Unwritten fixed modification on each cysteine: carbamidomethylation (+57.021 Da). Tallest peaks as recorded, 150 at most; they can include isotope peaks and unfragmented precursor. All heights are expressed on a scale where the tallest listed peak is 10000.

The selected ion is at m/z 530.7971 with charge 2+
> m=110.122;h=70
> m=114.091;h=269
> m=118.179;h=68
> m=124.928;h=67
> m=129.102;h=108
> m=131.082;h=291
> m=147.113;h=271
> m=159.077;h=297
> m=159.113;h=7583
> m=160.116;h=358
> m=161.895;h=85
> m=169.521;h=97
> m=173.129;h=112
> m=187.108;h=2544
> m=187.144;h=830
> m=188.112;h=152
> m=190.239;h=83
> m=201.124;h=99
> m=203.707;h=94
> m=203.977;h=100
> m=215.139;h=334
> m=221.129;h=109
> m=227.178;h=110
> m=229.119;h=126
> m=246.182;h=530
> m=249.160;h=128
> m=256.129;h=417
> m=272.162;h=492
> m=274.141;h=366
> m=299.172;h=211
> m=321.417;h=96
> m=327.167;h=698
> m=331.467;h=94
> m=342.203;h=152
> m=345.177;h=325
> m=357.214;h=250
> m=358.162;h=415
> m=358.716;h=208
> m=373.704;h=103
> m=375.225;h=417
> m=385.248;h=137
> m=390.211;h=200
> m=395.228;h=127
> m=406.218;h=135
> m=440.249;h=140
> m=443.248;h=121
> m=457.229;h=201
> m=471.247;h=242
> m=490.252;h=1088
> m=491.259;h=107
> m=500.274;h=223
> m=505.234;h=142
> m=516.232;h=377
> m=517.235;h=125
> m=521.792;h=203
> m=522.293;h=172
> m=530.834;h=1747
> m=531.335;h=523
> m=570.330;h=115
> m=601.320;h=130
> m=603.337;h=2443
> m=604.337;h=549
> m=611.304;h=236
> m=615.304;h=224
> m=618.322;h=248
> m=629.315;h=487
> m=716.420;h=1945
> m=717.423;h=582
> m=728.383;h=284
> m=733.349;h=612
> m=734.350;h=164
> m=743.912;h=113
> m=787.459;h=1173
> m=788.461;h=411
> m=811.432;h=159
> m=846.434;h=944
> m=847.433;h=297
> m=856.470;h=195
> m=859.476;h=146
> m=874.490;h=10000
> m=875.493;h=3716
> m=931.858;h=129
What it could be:
1. SVSAIIDQ[Deamidated]VK (confidence 99%)
Elemental formula: C46H81N11O17
Calculated mass: 1059.5812 Da
Precursor mass error: -1.5 ppm
Backbone bonds with an ion: 8 of 9
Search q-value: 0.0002
Taxon: Ferrimicrobium acidiphilum
Stretches of unproven order: S1-V2
Assignments:
ion	m/z
y1-H2O	129.102
int(SA-CO)	131.082
y1	147.113
int(SA)	159.077
a2	159.113
a2+i	160.116
b2	187.108
b2+i	188.112
int(ID-CO)	201.124
int(ID)	229.119
y2	246.182
b3-H2O	256.129
int(SAI)	272.162
b3	274.141
b4-H2O	327.167
int(IID)	342.203
b4	345.177
y3-H2O	357.214
int(IDQ[Deamidated])	358.162
y6(2+)	358.716
y3	375.225
int(SAII)	385.248
b5-H2O	440.249
int(IDQ[Deamidated]V)	457.229
int(IIDQ[Deamidated])	471.247
y4	490.252
y4+i	491.259
precursor-H2O(2+)	521.792
precursor-H2O(2+)+i	522.293
y5	603.337
y5+i	604.337
y6	716.420
y6+i	717.423
y7	787.459
y7+i	788.461
y8	874.490
y8+i	875.493

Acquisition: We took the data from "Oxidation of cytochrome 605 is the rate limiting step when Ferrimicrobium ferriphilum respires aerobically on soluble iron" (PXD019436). Sample organism: Ferrimicrobium acidiphilum DSM 19497. Conditions of this sample: strain: DSM 19497; material: cells. The proteins had been digested by trypsin. Instrument: Orbitrap Fusion, HCD.